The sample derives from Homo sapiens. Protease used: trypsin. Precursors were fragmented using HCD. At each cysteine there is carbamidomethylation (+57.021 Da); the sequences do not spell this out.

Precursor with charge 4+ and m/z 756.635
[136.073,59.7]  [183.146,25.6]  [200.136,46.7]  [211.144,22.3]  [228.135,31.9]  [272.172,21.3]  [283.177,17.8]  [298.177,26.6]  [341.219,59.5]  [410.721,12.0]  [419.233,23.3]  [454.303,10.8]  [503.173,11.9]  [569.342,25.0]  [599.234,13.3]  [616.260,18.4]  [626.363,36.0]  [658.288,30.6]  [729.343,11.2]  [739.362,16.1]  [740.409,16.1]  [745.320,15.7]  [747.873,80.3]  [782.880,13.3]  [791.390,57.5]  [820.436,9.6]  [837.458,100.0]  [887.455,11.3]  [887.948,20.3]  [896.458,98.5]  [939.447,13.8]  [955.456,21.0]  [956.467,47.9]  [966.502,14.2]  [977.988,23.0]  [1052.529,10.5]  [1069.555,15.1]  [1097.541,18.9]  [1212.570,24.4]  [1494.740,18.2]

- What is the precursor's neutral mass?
  3022.511 Da = 4 × (m/z − 1.00728).

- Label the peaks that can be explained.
  int PL 211.144
b2+ 228.135
y2+ 272.172
int PGK 283.177
int PLS 298.177
b3+ 341.219
y8-NH3++ 410.721
y8++ 419.233
b4+ 454.303
y5+ 569.342
y6+ 626.363
int PGKDME 658.288
y14-NH3++ 739.362
y7+ 740.409
y14++ 747.873
y15-NH3++ 782.880
y15++ 791.390
y8-NH3+ 820.436
y8+ 837.458
y17-H2O++ 887.455
y17-NH3++ 887.948
y17++ 896.458
b9-NH3+ 939.447
b9+ 956.467
y9+ 966.502
y18++ 977.988
b10-NH3+ 1052.529
b10+ 1069.555
y10+ 1097.541
y11+ 1212.570
y14+ 1494.740

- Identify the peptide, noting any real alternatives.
  NLLLSGDNELYPLSPGKDMEPNGPSLPR, probability 99%